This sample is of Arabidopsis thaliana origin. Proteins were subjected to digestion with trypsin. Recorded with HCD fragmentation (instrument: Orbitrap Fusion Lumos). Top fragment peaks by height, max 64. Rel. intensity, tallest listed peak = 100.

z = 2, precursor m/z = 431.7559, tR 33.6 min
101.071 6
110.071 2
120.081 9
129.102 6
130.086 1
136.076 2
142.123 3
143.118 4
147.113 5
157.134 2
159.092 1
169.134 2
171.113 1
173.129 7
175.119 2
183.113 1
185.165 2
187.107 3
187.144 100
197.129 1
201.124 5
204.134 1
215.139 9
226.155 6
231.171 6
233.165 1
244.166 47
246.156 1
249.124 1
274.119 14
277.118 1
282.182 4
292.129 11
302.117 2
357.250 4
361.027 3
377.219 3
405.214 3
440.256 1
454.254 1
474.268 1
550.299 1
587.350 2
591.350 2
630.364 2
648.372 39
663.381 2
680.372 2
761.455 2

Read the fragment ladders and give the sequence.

The precursor is at m/z 431.7559, its charge is 2+, and its neutral mass is 861.497 Da.

Reading the y ions from the C-terminus, with water plus a proton (19.018) as the start:
y1 147.113: +128.095 = K
y2 244.166: +97.053 = P
y3 357.250: +113.084 = L/I
y5 591.350: +234.100 = possibly A + Y, or F + S, or H + P (order not shown)
y6 648.372: +57.022 = G
y7 761.455: +113.083 = L/I
Mass difference, last y ion to MH+: 101.05 = T

Together the steps give TLG<234.100>LPK, with each open stretch written as its mass. L = Leu or Ile.

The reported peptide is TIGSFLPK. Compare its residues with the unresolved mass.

The gap of 234.100 is SF, calculated 234.100.
Calculated mass 861.496 Da; observed 861.497 Da.

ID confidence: very strong, 99%
Assignments: F immonium at 120.081; y1-H2O at 129.102; y1-NH3 at 130.086; internal IG-CO at 143.118; y1 at 147.113; internal IG at 171.113; a2 at 187.144; b2-H2O at 197.129; b2 at 215.139; y2-H2O at 226.155; y2 at 244.166; internal GSF-H2O at 274.119; internal GSF at 292.129; y3 at 357.250; internal IGSF at 405.214; y5 at 591.350; y6-H2O at 630.364; y6 at 648.372; y7 at 761.455